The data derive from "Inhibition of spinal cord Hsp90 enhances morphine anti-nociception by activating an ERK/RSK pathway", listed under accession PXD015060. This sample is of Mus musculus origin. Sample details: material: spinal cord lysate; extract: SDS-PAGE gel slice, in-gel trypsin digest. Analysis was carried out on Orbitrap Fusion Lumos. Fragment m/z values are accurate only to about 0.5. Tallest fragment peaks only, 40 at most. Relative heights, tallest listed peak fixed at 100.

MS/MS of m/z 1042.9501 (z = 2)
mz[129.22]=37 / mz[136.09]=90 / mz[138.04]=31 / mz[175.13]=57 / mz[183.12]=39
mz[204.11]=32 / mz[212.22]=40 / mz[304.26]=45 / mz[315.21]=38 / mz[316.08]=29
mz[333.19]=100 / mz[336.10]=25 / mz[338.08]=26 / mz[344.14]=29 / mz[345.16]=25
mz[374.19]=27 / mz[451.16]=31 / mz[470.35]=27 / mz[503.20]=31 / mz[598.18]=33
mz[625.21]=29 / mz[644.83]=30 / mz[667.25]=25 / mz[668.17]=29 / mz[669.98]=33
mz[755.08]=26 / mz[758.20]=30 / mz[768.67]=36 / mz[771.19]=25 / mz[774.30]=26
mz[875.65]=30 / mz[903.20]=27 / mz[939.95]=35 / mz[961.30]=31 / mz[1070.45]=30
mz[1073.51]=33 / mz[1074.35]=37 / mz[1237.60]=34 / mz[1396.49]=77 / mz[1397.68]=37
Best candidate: NAFY(+79.97)IGSYQQCINEAQR
Estimated confidence: 90%
Close rivals: NAFYIGS(+79.97)YQQCINEAQR 5%
Chemical formula: C87H130N25O31PS; Calculated monoisotopic mass: 2083.8823 Da; Mass error: +1.6 ppm; From protein: Coatomer subunit epsilon (Cope, O89079); Taxon: Mus musculus; Precursor neutral mass: 2083.886 Da
Fragment matches for the leading candidate:
136.09	imm. Y
175.13	y1+
315.21	b3-H2O+
333.19	b3+
374.19	y3+
503.20	y4+
755.08	y13++
961.30	y8+
1396.49	y12+
1397.68	y12+ isotope